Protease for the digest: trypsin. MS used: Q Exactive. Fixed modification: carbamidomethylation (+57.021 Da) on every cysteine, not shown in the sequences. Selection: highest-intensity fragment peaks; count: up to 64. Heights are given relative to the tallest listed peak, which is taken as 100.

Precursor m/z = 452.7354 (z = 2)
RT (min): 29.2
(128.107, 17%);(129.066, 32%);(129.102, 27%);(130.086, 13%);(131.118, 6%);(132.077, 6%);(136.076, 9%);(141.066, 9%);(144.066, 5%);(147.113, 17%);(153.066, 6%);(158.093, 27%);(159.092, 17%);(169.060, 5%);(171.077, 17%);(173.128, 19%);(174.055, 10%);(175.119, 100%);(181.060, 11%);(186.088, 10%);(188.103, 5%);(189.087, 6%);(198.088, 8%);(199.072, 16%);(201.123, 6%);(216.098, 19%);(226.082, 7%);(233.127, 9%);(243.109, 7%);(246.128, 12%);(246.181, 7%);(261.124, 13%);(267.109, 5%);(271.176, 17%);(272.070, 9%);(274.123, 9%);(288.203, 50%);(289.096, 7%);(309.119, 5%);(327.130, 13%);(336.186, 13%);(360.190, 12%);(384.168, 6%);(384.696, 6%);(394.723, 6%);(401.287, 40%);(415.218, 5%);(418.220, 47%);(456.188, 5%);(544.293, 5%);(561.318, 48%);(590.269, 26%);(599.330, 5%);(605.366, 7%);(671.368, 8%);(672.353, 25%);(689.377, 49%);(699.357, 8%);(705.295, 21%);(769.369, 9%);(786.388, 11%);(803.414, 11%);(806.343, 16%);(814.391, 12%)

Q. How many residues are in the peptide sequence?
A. Its length is 7 residues.

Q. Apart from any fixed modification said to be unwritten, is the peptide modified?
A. No, none to report.

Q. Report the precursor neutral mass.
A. 903.456 Da, calculated as (m/z − 1.00728) × 2.

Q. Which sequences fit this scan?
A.
#1 TNQCILR, secure, 99%

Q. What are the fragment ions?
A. [(175.119, "y1"), (288.203, "y2"), (401.287, "y3"), (561.318, "y4"), (689.377, "y5"), (803.414, "y6"), (216.098, "b2"), (158.093, "y1-NH3"), (271.176, "y2-NH3"), (544.293, "y4-NH3"), (672.353, "y5-NH3"), (786.388, "y6-NH3"), (198.088, "b2-H2O"), (199.072, "b2-NH3"), (327.130, "b3-NH3"), (188.103, "a2"), (243.109, "int(NQ)"), (246.128, "int(CI-CO)"), (274.123, "int(CI)"), (289.096, "int(QC)")]
Likely also present: VTDGDWGR [z=2] - b2 201.123, y3 418.220, y5 590.269, y6 705.295, y7 806.343